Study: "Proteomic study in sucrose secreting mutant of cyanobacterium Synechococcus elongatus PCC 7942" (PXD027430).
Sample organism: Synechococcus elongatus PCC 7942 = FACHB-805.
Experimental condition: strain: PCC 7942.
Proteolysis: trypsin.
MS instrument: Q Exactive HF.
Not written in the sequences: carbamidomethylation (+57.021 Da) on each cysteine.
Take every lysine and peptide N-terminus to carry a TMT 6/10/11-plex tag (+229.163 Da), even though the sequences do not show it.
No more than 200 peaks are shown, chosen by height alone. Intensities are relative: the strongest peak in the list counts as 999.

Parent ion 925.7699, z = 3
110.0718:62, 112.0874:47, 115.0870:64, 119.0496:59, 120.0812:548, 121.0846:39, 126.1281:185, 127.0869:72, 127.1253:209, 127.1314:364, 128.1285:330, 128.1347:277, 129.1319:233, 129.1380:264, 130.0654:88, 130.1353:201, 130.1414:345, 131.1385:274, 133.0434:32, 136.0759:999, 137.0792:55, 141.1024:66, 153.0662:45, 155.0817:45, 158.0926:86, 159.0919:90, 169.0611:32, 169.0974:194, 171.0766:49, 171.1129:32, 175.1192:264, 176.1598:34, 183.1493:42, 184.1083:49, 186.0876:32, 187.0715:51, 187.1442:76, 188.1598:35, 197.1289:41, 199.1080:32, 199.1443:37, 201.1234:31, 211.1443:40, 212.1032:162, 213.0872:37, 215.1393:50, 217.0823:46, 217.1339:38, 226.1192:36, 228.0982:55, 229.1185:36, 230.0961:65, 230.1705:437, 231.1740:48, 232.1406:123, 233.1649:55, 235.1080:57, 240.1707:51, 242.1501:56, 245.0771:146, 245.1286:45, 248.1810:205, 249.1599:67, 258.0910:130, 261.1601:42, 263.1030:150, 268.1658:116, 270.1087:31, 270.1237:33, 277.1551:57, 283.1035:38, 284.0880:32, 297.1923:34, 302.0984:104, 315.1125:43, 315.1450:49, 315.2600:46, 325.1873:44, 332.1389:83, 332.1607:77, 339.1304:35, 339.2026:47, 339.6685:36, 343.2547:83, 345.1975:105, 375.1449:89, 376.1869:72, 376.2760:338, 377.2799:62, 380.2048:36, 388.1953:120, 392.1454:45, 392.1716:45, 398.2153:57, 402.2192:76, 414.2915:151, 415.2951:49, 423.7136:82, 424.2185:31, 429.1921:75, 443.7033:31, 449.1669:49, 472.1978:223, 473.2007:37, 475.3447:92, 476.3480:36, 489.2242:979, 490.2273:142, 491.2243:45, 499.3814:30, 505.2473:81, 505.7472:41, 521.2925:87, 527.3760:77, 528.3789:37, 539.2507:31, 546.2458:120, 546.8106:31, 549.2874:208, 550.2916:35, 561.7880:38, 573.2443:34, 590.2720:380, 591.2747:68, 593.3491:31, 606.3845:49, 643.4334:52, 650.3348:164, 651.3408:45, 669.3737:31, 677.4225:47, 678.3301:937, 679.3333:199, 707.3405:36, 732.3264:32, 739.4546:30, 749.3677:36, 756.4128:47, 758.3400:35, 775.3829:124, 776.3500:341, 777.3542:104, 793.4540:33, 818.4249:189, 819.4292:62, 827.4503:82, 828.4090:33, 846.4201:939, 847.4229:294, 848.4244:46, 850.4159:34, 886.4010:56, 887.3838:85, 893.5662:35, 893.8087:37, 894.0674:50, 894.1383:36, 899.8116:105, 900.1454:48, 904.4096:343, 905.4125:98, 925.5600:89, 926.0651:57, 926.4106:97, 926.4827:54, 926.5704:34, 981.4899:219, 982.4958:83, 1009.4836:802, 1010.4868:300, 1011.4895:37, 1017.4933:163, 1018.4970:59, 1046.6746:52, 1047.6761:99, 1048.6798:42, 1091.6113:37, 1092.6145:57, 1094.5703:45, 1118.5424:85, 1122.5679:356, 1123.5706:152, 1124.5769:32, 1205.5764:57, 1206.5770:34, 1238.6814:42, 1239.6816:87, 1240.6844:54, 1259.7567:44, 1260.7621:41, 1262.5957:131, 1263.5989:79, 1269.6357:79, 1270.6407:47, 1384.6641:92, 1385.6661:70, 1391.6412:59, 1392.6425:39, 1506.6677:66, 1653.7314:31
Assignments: 175.1192 (y1), 232.1406 (y2), 392.1716 (y3), 489.2242 (y4), 590.2720 (y5), 776.3500 (y6), 904.4096 (y7), 1017.4933 (y8), 1118.5424 (y9), 1205.5764 (y10), 1262.5957 (y11), 1391.6412 (y12), 1506.6677 (y13), 1653.7314 (y14), 345.1975 (b1), 402.2192 (b2), 549.2874 (b3), 678.3301 (b4), 775.3829 (b5), 846.4201 (b6), 1009.4836 (b7), 1122.5679 (b8), 1269.6357 (b9), 1384.6641 (b10), 158.0926 (y1-NH3), 375.1449 (y3-NH3), 472.1978 (y4-NH3), 573.2443 (y5-NH3), 758.3400 (y6-H2O), 886.4010 (y7-H2O), 887.3838 (y7-NH3), 443.7033 (y7-H2O++), 828.4090 (b6-H2O), 521.2925 (a3), 650.3348 (a4), 818.4249 (a6), 981.4899 (a7), 1094.5703 (a8), 141.1024 (int(PA-CO)), 169.0611 (int(EG-H2O)), 169.0974 (int(PA)), 171.1129 (int(TP-CO)), 187.0715 (int(EG)), 187.1442 (int(TI-CO)), 197.1289 (int(TI-H2O)), 199.1080 (int(TP)), 215.1393 (int(TI)), 217.0823 (int(DE-CO)), 230.0961 (int(PC-CO)), 233.1649 (int(LF-CO)), 235.1080 (int(AY)), 242.1501 (int(IQ)), 245.0771 (int(DE)), 249.1599 (int(YL-CO)), 258.0910 (int(PC)), 261.1601 (int(LF)), 263.1030 (int(FD)), 277.1551 (int(YL)), 284.0880 (int(DEG-H2O)), 302.0984 (int(DEG)), 315.1125 (int(PCG)), 315.1450 (int(QW)), 332.1607 (int(PAY)), 376.1869 (int(LFD)), 392.1454 (int(FDE)), 449.1669 (int(FDEG)), 539.2507 (int(YLFD)), 707.3405 (int(PAYLFD)), 112.0874 (R-NH3 immonium), 120.0812 (F immonium), 133.0434 (C(cam) immonium), 136.0759 (Y immonium), 159.0919 (W immonium), 230.1705 (whole tag), 126.1281 (reporter ion), 127.1253 (reporter ion), 127.1314 (reporter ion), 128.1285 (reporter ion), 128.1347 (reporter ion), 129.1319 (reporter ion), 129.1380 (reporter ion), 130.1353 (reporter ion), 130.1414 (reporter ion), 131.1385 (reporter ion), 121.0846 (F immonium isotope), 137.0792 (Y immonium isotope), 231.1740 (whole tag isotope), 473.2007 (y4-NH3 isotope), 490.2273 (y4 isotope), 550.2916 (b3 isotope), 591.2747 (y5 isotope), 651.3408 (a4 isotope), 679.3333 (b4 isotope), 777.3542 (y6 isotope), 819.4292 (a6 isotope), 847.4229 (b6 isotope), 848.4244 (b6 2nd isotope), 905.4125 (y7 isotope), 982.4958 (a7 isotope), 1010.4868 (b7 isotope), 1011.4895 (b7 2nd isotope), 1018.4970 (y8 isotope), 1123.5706 (b8 isotope), 1124.5769 (b8 2nd isotope), 1206.5770 (y10 isotope), 1263.5989 (y11 isotope), 1270.6407 (b9 isotope), 1385.6661 (b10 isotope), 1392.6425 (y12 isotope)
Peptide call: DGFEPAYLFDEGSTIQWTPCGR (almost certain, 99%)
Modifications: only the fixed ones; Elemental formula: C122[13C]4H180N29[15N]O39S; Explained intensity: 76%